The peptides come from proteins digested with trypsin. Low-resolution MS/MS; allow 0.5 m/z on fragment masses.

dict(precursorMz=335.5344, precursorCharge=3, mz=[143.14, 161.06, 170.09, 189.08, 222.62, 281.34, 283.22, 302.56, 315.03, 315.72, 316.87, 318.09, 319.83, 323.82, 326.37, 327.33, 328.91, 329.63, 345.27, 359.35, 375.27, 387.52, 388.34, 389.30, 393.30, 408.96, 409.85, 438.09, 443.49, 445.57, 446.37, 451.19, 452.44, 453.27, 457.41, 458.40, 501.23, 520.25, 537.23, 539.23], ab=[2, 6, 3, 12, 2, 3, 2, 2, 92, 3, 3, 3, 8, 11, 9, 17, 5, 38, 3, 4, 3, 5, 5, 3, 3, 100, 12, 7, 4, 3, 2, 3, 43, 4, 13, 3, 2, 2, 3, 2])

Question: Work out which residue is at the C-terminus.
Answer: It is lysine (K).

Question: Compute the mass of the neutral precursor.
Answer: 1003.581 Da, found by subtracting 1.00728 from the m/z and multiplying the difference by 3.

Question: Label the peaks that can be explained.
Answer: a_2 161.06, b_2 189.08, y_5^2 281.34, precursor-H2O^3 329.63, y_6^2 359.35, y_7^2 408.96, y_8^2 452.44

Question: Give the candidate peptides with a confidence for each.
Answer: TSVRPGFIK, strong

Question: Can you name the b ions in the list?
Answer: b2.

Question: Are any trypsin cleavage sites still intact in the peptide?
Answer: None.

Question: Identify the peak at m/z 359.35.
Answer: m/z 359.35 is labelled y_6^2, which refers to the last 6 residues (RPGFIK), charge 2+.

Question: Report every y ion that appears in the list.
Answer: y5, y6, y7 and y8.